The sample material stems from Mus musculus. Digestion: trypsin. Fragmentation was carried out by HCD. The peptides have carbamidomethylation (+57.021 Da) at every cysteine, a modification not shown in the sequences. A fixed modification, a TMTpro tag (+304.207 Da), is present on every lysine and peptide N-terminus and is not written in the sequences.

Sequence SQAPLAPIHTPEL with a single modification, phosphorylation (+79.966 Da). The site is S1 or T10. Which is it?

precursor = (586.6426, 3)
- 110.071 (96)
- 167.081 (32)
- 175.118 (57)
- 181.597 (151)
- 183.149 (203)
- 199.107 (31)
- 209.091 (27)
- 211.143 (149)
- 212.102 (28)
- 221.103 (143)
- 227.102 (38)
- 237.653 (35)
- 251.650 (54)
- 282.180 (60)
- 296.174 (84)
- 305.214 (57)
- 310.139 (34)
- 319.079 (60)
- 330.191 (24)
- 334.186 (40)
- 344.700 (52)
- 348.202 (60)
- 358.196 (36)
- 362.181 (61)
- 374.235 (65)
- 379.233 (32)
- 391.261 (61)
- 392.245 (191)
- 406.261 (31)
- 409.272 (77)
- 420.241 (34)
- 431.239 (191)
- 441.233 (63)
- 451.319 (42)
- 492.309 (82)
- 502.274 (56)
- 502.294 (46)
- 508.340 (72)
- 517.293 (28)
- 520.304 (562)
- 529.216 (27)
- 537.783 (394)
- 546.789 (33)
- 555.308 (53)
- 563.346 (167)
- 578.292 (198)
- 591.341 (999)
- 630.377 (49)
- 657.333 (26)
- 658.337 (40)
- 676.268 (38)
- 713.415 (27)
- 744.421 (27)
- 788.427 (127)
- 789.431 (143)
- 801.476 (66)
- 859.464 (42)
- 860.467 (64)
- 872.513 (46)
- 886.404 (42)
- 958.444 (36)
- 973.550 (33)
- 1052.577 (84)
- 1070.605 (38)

ion(s): b1 at 392.245, b2 at 520.304 and b3 at 591.341 | fits: T10 | does not fit: S1. The position is T10, as in SQAPLAPIHT(+79.97)PEL.

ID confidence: 0.99
Annotated peaks: [(110.071, "imm. H"), (183.149, "internal PL-CO"), (199.107, "internal PE-CO"), (209.091, "internal PE-H2O"), (211.143, "internal PL"), (227.102, "internal PE"), (282.180, "internal APL"), (305.214, "cleaved tag"), (319.079, "internal HT(+79.97)"), (348.202, "internal PIH"), (358.196, "y3"), (379.233, "internal PLAP"), (392.245, "b1"), (441.233, "y4-H3PO4"), (492.309, "a2"), (502.294, "b2-H2O"), (520.304, "b2"), (529.216, "internal PIHT(+79.97)"), (563.346, "a3"), (578.292, "y5-H3PO4"), (591.341, "b3"), (676.268, "y5"), (788.427, "y7-H3PO4"), (801.476, "b5"), (859.464, "y8-H3PO4"), (872.513, "b6"), (886.404, "y7")]